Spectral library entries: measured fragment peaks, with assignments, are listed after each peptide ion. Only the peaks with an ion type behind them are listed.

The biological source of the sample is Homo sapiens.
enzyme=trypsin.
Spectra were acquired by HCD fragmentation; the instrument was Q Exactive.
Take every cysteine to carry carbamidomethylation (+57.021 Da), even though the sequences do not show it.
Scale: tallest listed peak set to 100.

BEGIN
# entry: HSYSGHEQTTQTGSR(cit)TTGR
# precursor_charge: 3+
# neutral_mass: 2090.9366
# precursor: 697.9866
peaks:
225.097|86 <b2+>,
333.188|24 <y3+>,
335.140|35 <b6++>,
399.661|54 <b7++>,
434.235|56 <y4+>,
454.685|23 <b8-H2O++>,
463.691|80 <b8++>,
505.209|46 <b9-H2O++>,
514.209|44 <b9++>,
555.733|32 <b10-H2O++>,
619.763|22 <b11-H2O++>,
628.769|21 <b11++>,
641.281|26 <a6+>,
669.276|37 <b6+>,
718.347|25 <y7-NH3+>,
735.373|88 <y7+>,
798.312|41 <b7+>,
819.397|31 <y8-NH3+>,
836.419|100 <y8+>,
947.455|43 <y9-NH3+>,
964.479|54 <y9+>,
1065.531|37 <y10+>,
1166.577|39 <y11+>
END
Posterior probability: 90%

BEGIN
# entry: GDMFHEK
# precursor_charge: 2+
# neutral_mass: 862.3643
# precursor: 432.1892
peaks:
84.045|8 <imm. E-H2O>,
84.081|24 <imm. K-NH3>,
88.040|7 <imm. D>,
104.053|100 <imm. M>,
110.072|36 <imm. H>,
120.081|21 <imm. F>,
129.102|21 <y1-H2O+>,
130.086|12 <y1-NH3+>,
145.061|23 <a2+>,
147.113|17 <y1+>,
173.056|21 <b2+>,
258.144|18 <y2-H2O+>,
267.108|21 <int HE>,
276.155|15 <y2+>,
285.136|25 <int FH>,
346.165|20 <y5++>,
403.678|12 <y6++>,
413.213|38 <y3+>,
414.173|13 <int FHE>,
416.174|16 <int MFH>,
545.216|6 <int MFHE>,
560.284|50 <y4+>,
691.321|23 <y5+>
END
Posterior probability: 99%

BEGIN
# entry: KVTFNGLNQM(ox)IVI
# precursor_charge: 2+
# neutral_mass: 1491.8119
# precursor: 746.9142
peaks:
120.081|51 <imm. F>,
132.103|11 <y1+>,
201.124|14 <int VT>,
213.160|16 <y2-H2O+>,
228.171|11 <b2+>,
231.171|44 <y2+>,
243.110|17 <int NQ>,
390.144|14 <int NQM(ox)>,
437.746|14 <b8++>,
493.260|23 <b9-NH3++>,
501.773|68 <b9++>,
566.286|26 <b10-H2O++>,
566.780|46 <b10-NH3++>,
575.291|100 <b10++>,
760.437|32 <b7+>,
874.483|23 <b8+>,
1002.539|45 <b9+>,
1085.581|13 <b10-CH4SO+>,
1132.544|14 <b10-NH3+>,
1149.576|55 <b10+>,
1262.660|22 <b11+>
END
Posterior probability: 99%

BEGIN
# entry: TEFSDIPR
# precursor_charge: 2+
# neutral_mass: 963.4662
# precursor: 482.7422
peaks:
70.066|62 <imm. P>,
74.061|20 <a1+>,
84.045|15 <imm. E-H2O>,
86.097|100 <imm. L/I>,
88.040|6 <imm. D>,
102.055|14 <imm. E>,
120.081|44 <imm. F>,
175.119|18 <y1+>,
203.102|67 <a2+>,
231.097|40 <b2+>,
255.144|15 <y2-NH3+>,
272.171|16 <y2+>,
385.255|31 <y3+>,
500.282|11 <y4+>,
587.315|36 <y5+>,
734.382|73 <y6+>
END
Posterior probability: 99%

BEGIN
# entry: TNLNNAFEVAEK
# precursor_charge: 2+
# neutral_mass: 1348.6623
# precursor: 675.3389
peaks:
120.081|12 <imm. F>,
129.102|28 <y1-H2O+>,
130.086|11 <y1-NH3+>,
143.118|15 <int VA-CO>,
147.113|23 <y1+>,
171.113|15 <int VA>,
199.071|8 <b2-NH3+>,
200.139|10 <int NL-CO>,
216.098|100 <b2+>,
228.134|10 <int NL>,
258.145|9 <y2-H2O+>,
276.155|10 <y2+>,
329.181|13 <b3+>,
347.192|29 <y3+>,
446.260|24 <y4+>,
575.304|18 <y5+>,
722.371|36 <y6+>,
793.408|24 <y7+>,
907.450|28 <y8+>,
1004.466|9 <y9-NH3+>,
1021.494|41 <y9+>,
1134.578|22 <y10+>
END
Posterior probability: 99%